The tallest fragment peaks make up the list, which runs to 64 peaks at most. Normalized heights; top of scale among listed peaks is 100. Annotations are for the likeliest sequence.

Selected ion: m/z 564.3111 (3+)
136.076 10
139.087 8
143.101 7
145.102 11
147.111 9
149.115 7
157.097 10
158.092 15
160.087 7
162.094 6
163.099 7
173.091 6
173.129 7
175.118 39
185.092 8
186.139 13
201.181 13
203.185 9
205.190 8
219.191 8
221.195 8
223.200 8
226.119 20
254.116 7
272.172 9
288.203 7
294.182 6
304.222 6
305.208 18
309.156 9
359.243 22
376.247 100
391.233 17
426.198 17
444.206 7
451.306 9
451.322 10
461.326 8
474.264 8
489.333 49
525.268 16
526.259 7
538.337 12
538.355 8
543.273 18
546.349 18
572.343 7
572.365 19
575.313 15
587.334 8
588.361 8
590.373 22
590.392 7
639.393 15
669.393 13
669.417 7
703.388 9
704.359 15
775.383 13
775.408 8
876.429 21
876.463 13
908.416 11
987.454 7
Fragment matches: 158.092 = y_1-NH3, 173.091 = internal-TA, 175.118 = y_1, 226.119 = internal-PQ, 288.203 = y_2, 305.208 = intact tag, 359.243 = y_3, 376.247 = b_1, 474.264 = y_4, 489.333 = b_2, 572.365 = b_3-H2O, 575.313 = y_5, 590.373 = b_3, 669.417 = b_4-H2O, 704.359 = y_6, 775.383 = y_7, 876.429 = y_8, 987.454 = y_9-NH3
Interpretation: (itraq8)-ALTPQTAETDAIR [confident]
Modified residues: an iTRAQ 8-plex tag on the N-terminus
Precursor mass error: -5.3 ppm
Backbone bonds with an ion: 11 of 12
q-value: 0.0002
From protein: EARP and GARP complex-interacting protein 1 (EIPR1, A0ABI7VQW1)
Stretches of unproven order: P4-Q5

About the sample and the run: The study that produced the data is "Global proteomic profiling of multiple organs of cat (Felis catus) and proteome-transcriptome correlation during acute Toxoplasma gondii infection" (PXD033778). Sample organism: Felis catus. Sample details: time: 7 days post-infection. The digestion used trypsin. Measured on TripleTOF 5600.